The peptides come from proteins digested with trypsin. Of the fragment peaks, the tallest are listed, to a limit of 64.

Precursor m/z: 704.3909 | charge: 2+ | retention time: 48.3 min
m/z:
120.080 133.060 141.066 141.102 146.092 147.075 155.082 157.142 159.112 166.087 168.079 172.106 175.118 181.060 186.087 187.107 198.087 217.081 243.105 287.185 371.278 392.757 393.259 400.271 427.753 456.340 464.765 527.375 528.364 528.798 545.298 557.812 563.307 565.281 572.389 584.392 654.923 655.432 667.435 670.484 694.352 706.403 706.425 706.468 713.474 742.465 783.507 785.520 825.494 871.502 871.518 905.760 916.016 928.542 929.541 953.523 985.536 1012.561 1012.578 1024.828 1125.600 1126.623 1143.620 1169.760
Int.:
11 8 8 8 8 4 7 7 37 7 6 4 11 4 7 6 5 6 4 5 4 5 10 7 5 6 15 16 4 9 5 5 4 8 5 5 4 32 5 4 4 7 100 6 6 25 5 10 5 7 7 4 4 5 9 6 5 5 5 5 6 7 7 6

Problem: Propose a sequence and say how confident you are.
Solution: [TMT6plex]-LIAGASEGGASVF
Probability: 0.99

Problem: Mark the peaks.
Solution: 120.080 F immonium | 166.087 y1 | 186.087 int(GGA) | 456.340 b2 | 527.375 b3 | 584.392 b4 | 655.432 b5 | 742.465 b6 | 871.502 b7 | 928.542 b8 | 985.536 b9 | 1125.600 b11-H2O | 1143.620 b11

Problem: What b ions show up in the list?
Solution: b2, b3, b4, b5, b6, b7, b8, b9 and b11.

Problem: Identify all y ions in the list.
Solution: y1.